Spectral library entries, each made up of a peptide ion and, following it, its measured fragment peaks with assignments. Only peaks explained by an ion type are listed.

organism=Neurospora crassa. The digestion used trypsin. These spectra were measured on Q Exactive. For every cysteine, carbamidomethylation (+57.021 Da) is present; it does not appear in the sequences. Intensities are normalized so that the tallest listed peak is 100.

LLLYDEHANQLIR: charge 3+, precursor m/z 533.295
Peak: 102.0560 / 11 [imm(E)],
Peak: 110.0720 / 62 [imm(H)],
Peak: 136.0760 / 89 [imm(Y)],
Peak: 158.0930 / 9 [y1-NH3],
Peak: 175.1190 / 56 [y1],
Peak: 199.1810 / 100 [a2],
Peak: 209.1040 / 8 [internal HA],
Peak: 227.1760 / 33 [b2],
Peak: 249.0990 / 11 [internal EH-H2O],
Peak: 267.1090 / 9 [internal EH],
Peak: 279.0980 / 9 [internal YD],
Peak: 288.2040 / 8 [y2],
Peak: 356.1940 / 7 [internal NQL],
Peak: 392.1830 / 7 [internal LYD],
Peak: 401.2880 / 7 [y3],
Peak: 426.2470 / 24 [y7++],
Peak: 481.7650 / 9 [y8-H2O++],
Peak: 548.2830 / 9 [y9++],
Peak: 629.8130 / 17 [y10++],
Peak: 643.3890 / 36 [y5],
Peak: 714.4270 / 52 [y6],
Peak: 851.4870 / 27 [y7],
Peak: 980.5220 / 10 [y8],
Peak: 1095.5540 / 12 [y9]
Confidence: 99%

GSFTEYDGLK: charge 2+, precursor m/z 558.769
Peak: 102.0560 / 4 [imm(E)],
Peak: 117.0660 / 6 [a2],
Peak: 120.0810 / 100 [imm(F)],
Peak: 129.1030 / 14 [y1-H2O],
Peak: 130.0870 / 8 [y1-NH3],
Peak: 136.0760 / 12 [imm(Y)],
Peak: 145.0610 / 5 [b2],
Peak: 147.1130 / 16 [y1],
Peak: 221.1290 / 5 [internal FT-CO],
Peak: 231.1150 / 13 [internal FT-H2O],
Peak: 249.1240 / 11 [internal FT],
Peak: 260.1970 / 3 [y2],
Peak: 274.1190 / 5 [b3-H2O],
Peak: 317.2190 / 17 [y3],
Peak: 336.1180 / 4 [internal YDG],
Peak: 432.2480 / 6 [y4],
Peak: 595.3110 / 11 [y5],
Peak: 706.3450 / 3 [y6-H2O],
Peak: 724.3520 / 10 [y6],
Peak: 807.3930 / 3 [y7-H2O],
Peak: 825.3990 / 16 [y7],
Peak: 972.4680 / 2 [y8]
Confidence: 90%

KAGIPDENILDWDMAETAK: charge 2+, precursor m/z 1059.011
Peak: 129.1030 / 74 [y1-H2O],
Peak: 130.0860 / 16 [y1-NH3],
Peak: 147.1130 / 38 [y1],
Peak: 159.0920 / 16 [imm(W)],
Peak: 172.1450 / 6 [a2],
Peak: 183.1130 / 11 [b2-NH3],
Peak: 200.1400 / 26 [b2],
Peak: 201.0850 / 6 [internal AE],
Peak: 201.1240 / 14 [y2-NH3],
Peak: 213.0880 / 26 [internal PD],
Peak: 218.1510 / 27 [y2],
Peak: 228.1360 / 6 [internal NI],
Peak: 240.1350 / 15 [b3-NH3],
Peak: 257.1620 / 19 [b3],
Peak: 302.1120 / 11 [internal DW],
Peak: 318.1130 / 10 [internal DMA],
Peak: 319.1980 / 37 [y3],
Peak: 342.1300 / 17 [internal PDE],
Peak: 342.2500 / 100 [a4],
Peak: 352.2340 / 10 [b4-H2O],
Peak: 353.2190 / 6 [b4-NH3],
Peak: 370.2450 / 65 [b4],
Peak: 417.1400 / 10 [internal DWD],
Peak: 430.2310 / 7 [y4-H2O],
Peak: 448.2400 / 23 [y4],
Peak: 456.1730 / 35 [internal PDEN],
Peak: 519.2800 / 24 [y5],
Peak: 569.2590 / 26 [internal PDENI],
Peak: 582.3210 / 6 [b6],
Peak: 632.3050 / 5 [y6-H2O],
Peak: 650.3190 / 32 [y6],
Peak: 682.3370 / 13 [internal PDENIL],
Peak: 734.3620 / 5 [b13++],
Peak: 765.3410 / 17 [y7],
Peak: 825.4050 / 6 [b8],
Peak: 938.4820 / 6 [b9],
Peak: 951.4350 / 25 [y8],
Peak: 1051.5660 / 14 [b10],
Peak: 1066.4430 / 17 [y9],
Peak: 1166.5861 / 17 [b11],
Peak: 1179.5280 / 21 [y10],
Peak: 1747.7500 / 18 [y15]
Confidence: 99%

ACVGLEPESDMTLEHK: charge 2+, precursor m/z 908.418
Peak: 102.0550 / 7 [imm(E)],
Peak: 110.0720 / 31 [imm(H)],
Peak: 129.1030 / 15 [y1-H2O],
Peak: 147.1130 / 7 [y1],
Peak: 204.0810 / 21 [a2],
Peak: 232.0760 / 100 [b2],
Peak: 266.1620 / 19 [y2-H2O],
Peak: 270.1830 / 8 [internal VGL],
Peak: 284.1730 / 31 [y2],
Peak: 317.1270 / 28 [internal CVG],
Peak: 331.1430 / 9 [b3],
Peak: 360.1700 / 6 [a4],
Peak: 388.1650 / 20 [b4],
Peak: 395.2020 / 8 [y3-H2O],
Peak: 399.2260 / 32 [internal VGLE],
Peak: 429.1650 / 18 [internal PESD],
Peak: 473.2540 / 16 [a5],
Peak: 501.2540 / 7 [b5],
Peak: 758.3820 / 19 [y6],
Peak: 942.4180 / 7 [y8-H2O],
Peak: 960.4360 / 22 [y8],
Peak: 1040.4320 / 9 [b10-H2O],
Peak: 1058.4390 / 6 [b10],
Peak: 1168.5310 / 7 [y10-H2O],
Peak: 1169.4960 / 7 [y10-NH3],
Peak: 1186.5410 / 88 [y10],
Peak: 1297.5649 / 9 [y11-H2O]
Confidence: 99%